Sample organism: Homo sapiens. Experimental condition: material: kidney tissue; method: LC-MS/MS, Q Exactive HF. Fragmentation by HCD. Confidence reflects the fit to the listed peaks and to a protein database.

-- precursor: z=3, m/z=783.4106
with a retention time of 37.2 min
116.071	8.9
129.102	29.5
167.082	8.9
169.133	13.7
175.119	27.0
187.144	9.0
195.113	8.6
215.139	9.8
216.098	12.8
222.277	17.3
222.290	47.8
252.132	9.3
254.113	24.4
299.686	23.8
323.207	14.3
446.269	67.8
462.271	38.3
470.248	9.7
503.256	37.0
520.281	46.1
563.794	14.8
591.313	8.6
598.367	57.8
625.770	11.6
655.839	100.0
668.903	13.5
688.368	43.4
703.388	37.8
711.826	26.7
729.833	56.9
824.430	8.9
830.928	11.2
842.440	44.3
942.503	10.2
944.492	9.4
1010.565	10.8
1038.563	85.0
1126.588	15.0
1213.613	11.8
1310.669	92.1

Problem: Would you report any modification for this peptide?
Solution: No reportable modification.

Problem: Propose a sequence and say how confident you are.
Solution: PPPVAPEPGPVPSSPSQEPPTKR
Assignment confidence: 0.99

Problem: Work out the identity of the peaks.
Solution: y_1+ (175.119) | b_2+ (195.113) | internal SQ (216.098) | internal PGP (252.132) | y_5++ (299.686) | b_5+ (462.271) | y_9++ (520.281) | y_10++ (563.794) | internal PPVAPE (591.313) | y_5+ (598.367) | y_12++ (655.839) | b_7+ (688.368) | b_9-H2O+ (824.430) | y_16++ (830.928) | b_9+ (842.440) | y_8+ (942.503) | a_11+ (1010.565) | b_11+ (1038.563) | y_10+ (1126.588) | y_11+ (1213.613) | y_12+ (1310.669)

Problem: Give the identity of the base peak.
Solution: m/z 655.839 is due to y_12++, that is, the last 12 residues (PSSPSQEPPTKR), charge 2+.

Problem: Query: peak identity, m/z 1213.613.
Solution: The peak at m/z 1213.613 belongs to y_11+, i.e. the last 11 residues (SSPSQEPPTKR), charge 1+.